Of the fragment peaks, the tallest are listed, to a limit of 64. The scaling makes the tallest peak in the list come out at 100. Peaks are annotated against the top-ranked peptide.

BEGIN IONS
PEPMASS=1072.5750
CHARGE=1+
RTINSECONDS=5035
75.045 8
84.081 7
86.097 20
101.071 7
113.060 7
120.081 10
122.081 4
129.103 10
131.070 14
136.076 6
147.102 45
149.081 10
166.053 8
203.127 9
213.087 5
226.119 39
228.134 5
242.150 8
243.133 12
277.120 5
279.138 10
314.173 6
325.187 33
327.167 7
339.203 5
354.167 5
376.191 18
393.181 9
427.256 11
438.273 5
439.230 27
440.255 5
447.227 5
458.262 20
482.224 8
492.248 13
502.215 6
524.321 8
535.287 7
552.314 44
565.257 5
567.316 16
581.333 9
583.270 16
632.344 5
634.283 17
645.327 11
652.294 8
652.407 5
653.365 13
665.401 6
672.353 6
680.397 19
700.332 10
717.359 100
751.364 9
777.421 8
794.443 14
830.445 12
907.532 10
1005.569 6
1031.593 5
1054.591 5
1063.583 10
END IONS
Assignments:
166.053  y1
279.138  y2
393.181  y3
492.248  y4
717.359  y6
830.445  y7
243.133  b2
581.333  b5
680.397  b6
794.443  b7
907.532  b8
653.365  y6-CH4SO
700.332  y6-NH3
777.421  b7-NH3
652.407  a6
325.187  int(PQV)
339.203  int(IPQ)
438.273  int(IPQV)
439.230  int(PQVN)
552.314  int(PQVNI)
86.097  Imm-L/I
101.071  Imm-Q
Best hit: LEIPQVNIM[Oxidation] (prob. 0.99)
Elemental formula: C47H81N11O15S | Calculated monoisotopic mass: 1071.5634 Da | Precursor error: +4.0 ppm | Cleavages seen: 6 of 8 | Protein match: GPN-loop GTPase 3 (GPN3, Q9UHW5) | Location: 165-173 | Species: Homo sapiens | Measured neutral mass: 1071.568 Da

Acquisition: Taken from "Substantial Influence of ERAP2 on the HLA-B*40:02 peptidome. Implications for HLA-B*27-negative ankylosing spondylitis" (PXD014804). Organism(s): Homo sapiens. Recorded for this sample: strain: HMy2.C1R transfected with HLA-B*40:02; material: B lymphoblastoid cells; extract: HLA class I-bound peptides (W6/32 immunoaffinity, acid elution). The spectra come from peptides that were not subjected to protease digestion. Instrument and fragmentation method: Q Exactive, HCD.